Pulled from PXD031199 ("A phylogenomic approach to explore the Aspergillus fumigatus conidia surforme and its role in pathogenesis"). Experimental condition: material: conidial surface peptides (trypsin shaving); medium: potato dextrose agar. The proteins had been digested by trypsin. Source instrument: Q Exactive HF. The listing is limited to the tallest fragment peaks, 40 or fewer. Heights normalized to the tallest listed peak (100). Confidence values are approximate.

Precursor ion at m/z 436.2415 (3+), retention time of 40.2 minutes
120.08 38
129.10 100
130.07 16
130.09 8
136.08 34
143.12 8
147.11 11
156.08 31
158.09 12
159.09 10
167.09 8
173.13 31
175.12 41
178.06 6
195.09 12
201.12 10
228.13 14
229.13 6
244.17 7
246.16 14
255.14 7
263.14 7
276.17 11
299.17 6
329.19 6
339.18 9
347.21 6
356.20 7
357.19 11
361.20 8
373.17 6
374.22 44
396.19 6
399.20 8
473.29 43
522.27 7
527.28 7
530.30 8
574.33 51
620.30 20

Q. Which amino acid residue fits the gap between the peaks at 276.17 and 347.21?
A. Between the peaks lies a gap of 71.04, matching alanine (A), for which the residue mass is 71.04.

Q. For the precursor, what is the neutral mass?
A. The calculation (m/z − 1.00728) × 3 returns 1305.703 Da.

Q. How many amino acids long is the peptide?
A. 12 residues long.

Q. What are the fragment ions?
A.
175.12 → y1 +R
246.16 → y2 +A
374.22 → y3 +Q
473.29 → y4 +V
574.33 → y5 +T
276.17 → b2 +FK
347.21 → b3 +A
620.30 → b6 +ASD
158.09 → y1-NH3
229.13 → y2-NH3
356.20 → y3-H2O
357.19 → y3-NH3
173.13 → TV-CO internal
201.12 → TV internal
228.13 → VQ internal
299.17 → VQA internal
120.08 → immonium F

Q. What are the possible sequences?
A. FKAASDITVQAR
Estimated probability: 99%

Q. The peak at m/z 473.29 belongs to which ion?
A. m/z 473.29 is y4: the last 4 residues (VQAR), charge 1+.

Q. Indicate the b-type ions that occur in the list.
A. b2, b3 and b6.